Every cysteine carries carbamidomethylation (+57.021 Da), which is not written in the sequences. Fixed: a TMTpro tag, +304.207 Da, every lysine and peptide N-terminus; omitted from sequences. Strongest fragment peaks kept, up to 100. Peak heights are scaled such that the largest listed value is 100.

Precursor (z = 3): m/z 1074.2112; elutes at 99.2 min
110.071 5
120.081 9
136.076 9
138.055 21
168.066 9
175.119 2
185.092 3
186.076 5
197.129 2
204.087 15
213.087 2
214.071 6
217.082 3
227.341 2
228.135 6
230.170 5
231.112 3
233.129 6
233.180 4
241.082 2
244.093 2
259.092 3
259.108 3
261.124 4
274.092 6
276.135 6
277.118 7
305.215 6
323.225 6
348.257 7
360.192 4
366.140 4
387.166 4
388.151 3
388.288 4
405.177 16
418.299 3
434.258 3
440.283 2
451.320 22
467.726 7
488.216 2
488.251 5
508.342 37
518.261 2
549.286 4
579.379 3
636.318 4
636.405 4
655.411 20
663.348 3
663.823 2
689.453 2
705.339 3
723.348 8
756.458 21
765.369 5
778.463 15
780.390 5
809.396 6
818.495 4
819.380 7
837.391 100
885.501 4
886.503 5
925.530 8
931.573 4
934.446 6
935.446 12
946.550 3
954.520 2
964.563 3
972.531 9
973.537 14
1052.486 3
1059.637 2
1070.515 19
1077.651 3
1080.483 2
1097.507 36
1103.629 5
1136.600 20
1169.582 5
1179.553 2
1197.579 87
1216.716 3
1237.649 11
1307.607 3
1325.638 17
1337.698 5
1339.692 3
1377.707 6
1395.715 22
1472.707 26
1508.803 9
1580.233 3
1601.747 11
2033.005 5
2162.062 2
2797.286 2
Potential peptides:
#1 EDSSNPYVQFEILGTTYSETFGK | 99%
Molecular formula: C133[13C]14H220N28[15N]4O48
Calculated monoisotopic mass: 3219.6109 Da
Matched intensity: 40%
Bonds covered: 14 of 22
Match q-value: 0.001
Protein: Glutamate receptor ionotropic, delta-1 (Grid1, Q62640)
Protein's organism: Rattus norvegicus
Neutral mass: 3219.612 Da
Order not fixed by the main ion series: V8-G14, T15-Y17
Explained peaks:
120.081,immonium F
136.076,immonium Y
305.215,intact tag
360.192,int. PYV
387.166,int. QFE-H2O
405.177,int. QFE
434.258,b1
451.320,y1
488.251,int. PYVQ
508.342,y2
518.261,int. QFEI
549.286,b2
636.318,b3
655.411,y3
705.339,b4-H2O
723.348,b4
756.458,y4
809.396,a5
819.380,b5-H2O
837.391,b5
885.501,y5
934.446,b6
954.520,y6-H2O
972.531,y6
1080.483,b7-NH3
1097.507,b7
1179.553,b8-NH3
1307.607,b9-NH3
1337.698,y9

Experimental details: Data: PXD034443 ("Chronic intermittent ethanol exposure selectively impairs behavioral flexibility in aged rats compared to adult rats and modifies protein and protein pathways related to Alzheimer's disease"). Source organism: Rattus norvegicus. Conditions of this sample: material: hippocampus; time: aged (70 weeks old at start); tmt mix: ethanol gavage and water gavage rats; fraction: 1. The peptides result from digestion with trypsin. Spectra were acquired on Q Exactive HF.